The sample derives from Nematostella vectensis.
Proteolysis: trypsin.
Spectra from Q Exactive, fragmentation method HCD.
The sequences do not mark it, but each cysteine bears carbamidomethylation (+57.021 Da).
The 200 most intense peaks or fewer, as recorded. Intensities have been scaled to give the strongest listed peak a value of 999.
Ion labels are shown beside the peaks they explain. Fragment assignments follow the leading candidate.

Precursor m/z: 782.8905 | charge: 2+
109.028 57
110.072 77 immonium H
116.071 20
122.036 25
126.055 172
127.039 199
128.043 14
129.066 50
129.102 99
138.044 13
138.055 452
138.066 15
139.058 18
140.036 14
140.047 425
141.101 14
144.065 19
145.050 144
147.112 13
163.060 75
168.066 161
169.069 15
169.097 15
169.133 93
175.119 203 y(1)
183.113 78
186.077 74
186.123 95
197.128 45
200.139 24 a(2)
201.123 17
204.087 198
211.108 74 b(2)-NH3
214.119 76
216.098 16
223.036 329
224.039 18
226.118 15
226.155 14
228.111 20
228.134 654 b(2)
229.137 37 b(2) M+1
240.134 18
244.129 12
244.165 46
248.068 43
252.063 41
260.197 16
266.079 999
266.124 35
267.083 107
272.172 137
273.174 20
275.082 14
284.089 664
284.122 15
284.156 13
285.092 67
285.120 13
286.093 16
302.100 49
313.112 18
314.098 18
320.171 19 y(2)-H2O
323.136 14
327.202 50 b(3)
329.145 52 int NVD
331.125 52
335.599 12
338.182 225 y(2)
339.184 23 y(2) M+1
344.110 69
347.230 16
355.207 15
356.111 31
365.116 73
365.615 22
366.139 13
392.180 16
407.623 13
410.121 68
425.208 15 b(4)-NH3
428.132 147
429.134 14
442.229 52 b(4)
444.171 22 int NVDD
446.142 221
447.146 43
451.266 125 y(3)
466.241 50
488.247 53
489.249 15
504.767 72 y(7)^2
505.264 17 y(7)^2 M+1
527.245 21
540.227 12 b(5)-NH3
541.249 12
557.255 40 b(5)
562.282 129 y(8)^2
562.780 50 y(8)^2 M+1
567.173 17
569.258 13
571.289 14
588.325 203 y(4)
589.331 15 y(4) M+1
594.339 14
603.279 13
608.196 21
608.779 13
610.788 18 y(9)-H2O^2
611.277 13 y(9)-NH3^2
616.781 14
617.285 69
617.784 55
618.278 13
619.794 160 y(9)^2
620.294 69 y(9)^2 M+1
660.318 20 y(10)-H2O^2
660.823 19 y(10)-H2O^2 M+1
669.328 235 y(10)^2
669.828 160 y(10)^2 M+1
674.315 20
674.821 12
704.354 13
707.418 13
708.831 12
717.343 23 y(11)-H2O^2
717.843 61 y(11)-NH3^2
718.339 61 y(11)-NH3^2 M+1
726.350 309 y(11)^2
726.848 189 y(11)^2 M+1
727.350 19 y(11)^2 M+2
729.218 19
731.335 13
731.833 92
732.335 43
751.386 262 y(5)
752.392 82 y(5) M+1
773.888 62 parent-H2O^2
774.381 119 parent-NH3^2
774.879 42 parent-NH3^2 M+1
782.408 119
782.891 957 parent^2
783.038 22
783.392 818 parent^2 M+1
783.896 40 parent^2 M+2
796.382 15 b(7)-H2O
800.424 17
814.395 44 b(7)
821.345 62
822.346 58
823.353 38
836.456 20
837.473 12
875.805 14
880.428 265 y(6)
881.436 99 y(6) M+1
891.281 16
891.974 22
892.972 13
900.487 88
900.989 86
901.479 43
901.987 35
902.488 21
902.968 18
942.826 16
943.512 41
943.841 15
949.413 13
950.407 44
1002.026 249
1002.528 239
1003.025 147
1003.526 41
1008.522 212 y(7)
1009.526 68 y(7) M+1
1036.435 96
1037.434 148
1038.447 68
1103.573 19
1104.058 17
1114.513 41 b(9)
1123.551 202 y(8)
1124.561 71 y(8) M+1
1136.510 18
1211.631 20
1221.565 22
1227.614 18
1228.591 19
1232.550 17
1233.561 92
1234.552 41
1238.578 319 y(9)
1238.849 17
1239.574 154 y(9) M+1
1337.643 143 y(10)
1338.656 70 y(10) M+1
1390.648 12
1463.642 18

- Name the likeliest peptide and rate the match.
    INVDDKEYHIYR (99%)

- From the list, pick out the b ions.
  b2, b3, b4, b5, b7 and b9.

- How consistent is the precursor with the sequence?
  That is an error of -1.1 ppm, since the calculated m/z is 782.8914.

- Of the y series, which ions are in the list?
  y1, y2, y3, y4, y5, y6, y7, y8, y9, y10 and y11.